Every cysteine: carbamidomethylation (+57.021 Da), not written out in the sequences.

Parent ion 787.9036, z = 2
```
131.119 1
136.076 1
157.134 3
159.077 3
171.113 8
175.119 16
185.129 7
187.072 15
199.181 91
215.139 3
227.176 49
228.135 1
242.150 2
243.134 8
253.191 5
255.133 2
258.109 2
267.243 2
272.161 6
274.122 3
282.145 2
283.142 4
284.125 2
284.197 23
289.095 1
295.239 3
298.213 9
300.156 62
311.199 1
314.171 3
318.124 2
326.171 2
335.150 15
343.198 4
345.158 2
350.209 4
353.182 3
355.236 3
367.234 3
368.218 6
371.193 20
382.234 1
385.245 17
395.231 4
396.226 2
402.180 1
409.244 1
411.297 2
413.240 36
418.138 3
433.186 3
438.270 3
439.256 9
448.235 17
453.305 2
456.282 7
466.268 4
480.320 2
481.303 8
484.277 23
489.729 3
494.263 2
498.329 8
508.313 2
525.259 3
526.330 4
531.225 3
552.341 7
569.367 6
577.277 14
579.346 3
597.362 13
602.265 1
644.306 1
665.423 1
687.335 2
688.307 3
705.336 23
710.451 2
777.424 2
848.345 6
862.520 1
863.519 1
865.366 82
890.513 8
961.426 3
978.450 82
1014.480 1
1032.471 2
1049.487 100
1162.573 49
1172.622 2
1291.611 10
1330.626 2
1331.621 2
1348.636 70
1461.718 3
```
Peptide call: LLGELALCQELCR, firm
Modifications: only the fixed ones; Chemical formula: C66H115N19O21S2; Organism: Paracoccus denitrificans; Precursor neutral mass: 1573.793 Da; Order not fixed by the main ion series: none
Explained peaks: int LA-CO = 157.13; int GE-CO = 159.08; int LG = 171.11; y1 = 175.12; int LA = 185.13; int GE = 187.07; a2 = 199.18; int EL-CO = 215.14; b2 = 227.18; int EL = 243.13; int QE = 258.11; int LC = 274.12; int LGE-H2O = 282.15; b3 = 284.20; int CQ = 289.10; int LAL = 298.21; int LGE = 300.16; int ELA = 314.17; y2-NH3 = 318.12; y2 = 335.15; int ALC = 345.16; int QEL-H2O = 353.18; int QEL = 371.19; a4 = 385.25; b4-H2O = 395.23; int LCQ = 402.18; b4 = 413.24; int CQE = 418.14; y6++ = 433.19; y3 = 448.24; y7++ = 489.73; b5-H2O = 508.31; int LCQE = 531.23; a6 = 569.37; y4 = 577.28; b6-H2O = 579.35; b6 = 597.36; y5-NH3 = 688.31; y5 = 705.34; b7 = 710.45; y6-NH3 = 848.35; y6 = 865.37; y7-NH3 = 961.43; y7 = 978.45; y8 = 1049.49; y9 = 1162.57; y10 = 1291.61; y11-H2O = 1330.63; y11-NH3 = 1331.62; y11 = 1348.64; y12 = 1461.72

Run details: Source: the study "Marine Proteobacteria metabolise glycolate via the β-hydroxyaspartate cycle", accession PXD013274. Sample species: Paracoccus denitrificans PD1222. Recorded for this sample: strain: PD1222; material: cells; time: mid-exponential phase; extract: SDS lysate, tryptic peptides (SP3). Enzyme used for proteolysis: trypsin. The spectra were recorded on Q Exactive.